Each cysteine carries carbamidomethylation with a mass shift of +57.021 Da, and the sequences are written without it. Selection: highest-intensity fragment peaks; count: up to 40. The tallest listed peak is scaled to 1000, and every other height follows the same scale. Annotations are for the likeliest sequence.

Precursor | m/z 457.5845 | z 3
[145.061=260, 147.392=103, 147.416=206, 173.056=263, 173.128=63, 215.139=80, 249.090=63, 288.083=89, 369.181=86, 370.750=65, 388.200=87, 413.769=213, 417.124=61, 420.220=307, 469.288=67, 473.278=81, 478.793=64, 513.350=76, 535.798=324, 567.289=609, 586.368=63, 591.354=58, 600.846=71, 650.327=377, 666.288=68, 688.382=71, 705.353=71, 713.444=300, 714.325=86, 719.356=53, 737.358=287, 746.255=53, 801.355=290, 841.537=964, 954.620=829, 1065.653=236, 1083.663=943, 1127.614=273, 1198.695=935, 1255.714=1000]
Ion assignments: y4 = 513.35, y6++ = 370.75, y7 = 841.54, y8 = 954.62, y9 = 1083.66, y10 = 1198.70, y11 = 1255.71, b2 = 173.06, b3 = 288.08, b4 = 417.12, y9-H2O = 1065.65, a2 = 145.06, internal-IT = 215.14
Sequences that fit: {"N[Deamidated]GDEITARPIRK": "90%"}
Chemical formula: C57H99N19O20
Precursor mass error: +0.2 ppm
Share of listed intensity explained: 57%
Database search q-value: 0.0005
Source protein: Inositol-3-phosphate synthase (LOC113499177, A0A7E5W4A1)
Species: Trichoplusia ni
Measured neutral mass: 1369.732 Da

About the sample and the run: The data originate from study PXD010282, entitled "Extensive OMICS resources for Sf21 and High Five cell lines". Species listed for the study: Spodoptera frugiperda and Trichoplusia ni. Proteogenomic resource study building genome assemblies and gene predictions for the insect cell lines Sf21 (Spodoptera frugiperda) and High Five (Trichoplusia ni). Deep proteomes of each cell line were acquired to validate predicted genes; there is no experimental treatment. Recorded for this sample: strain: High Five; material: cells; extract: tryptic peptides, high pH reversed-phase prefractionated; method: MaxQuant Andromeda peak list, HCD FTMS. Protein digestion was performed with trypsin. The software merged each recognised isotope cluster into one peak at charge 1.